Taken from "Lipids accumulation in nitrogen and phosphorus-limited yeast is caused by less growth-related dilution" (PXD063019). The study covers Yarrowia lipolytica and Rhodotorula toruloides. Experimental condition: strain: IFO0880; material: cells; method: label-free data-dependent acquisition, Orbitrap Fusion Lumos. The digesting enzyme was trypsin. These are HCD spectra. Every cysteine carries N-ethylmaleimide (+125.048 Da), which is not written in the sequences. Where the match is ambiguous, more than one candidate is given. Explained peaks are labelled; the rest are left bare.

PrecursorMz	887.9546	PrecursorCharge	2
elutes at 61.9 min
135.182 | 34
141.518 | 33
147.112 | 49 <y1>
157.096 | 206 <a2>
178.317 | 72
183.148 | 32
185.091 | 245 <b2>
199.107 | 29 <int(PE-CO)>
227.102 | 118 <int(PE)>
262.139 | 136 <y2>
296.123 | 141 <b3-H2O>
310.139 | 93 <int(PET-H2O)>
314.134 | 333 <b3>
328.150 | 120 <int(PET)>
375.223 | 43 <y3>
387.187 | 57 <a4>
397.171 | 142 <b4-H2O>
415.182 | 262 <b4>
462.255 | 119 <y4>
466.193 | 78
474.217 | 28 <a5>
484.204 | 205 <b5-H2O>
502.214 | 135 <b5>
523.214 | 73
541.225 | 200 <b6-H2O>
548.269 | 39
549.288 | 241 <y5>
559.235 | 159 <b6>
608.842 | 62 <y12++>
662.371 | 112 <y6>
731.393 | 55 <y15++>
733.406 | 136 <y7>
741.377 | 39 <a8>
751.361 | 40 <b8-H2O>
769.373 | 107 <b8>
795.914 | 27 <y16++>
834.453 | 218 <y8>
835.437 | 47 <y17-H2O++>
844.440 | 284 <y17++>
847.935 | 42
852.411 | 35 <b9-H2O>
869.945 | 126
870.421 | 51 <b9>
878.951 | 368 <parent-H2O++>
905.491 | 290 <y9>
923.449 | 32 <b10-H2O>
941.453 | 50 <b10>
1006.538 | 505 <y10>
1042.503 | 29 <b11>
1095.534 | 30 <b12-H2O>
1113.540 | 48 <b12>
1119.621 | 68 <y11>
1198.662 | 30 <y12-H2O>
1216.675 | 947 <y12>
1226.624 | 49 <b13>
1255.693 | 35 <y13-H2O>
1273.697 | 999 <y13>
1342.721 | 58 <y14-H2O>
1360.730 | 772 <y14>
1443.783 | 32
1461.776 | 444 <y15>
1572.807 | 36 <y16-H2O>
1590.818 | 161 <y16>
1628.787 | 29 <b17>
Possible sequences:
1. SPETSGPITATALSSIDK	0.99
Formula: C75H127N19O30
Share of listed intensity explained: 94%
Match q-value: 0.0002
Observed mass: 1773.895 Da
Stretches of unproven order: none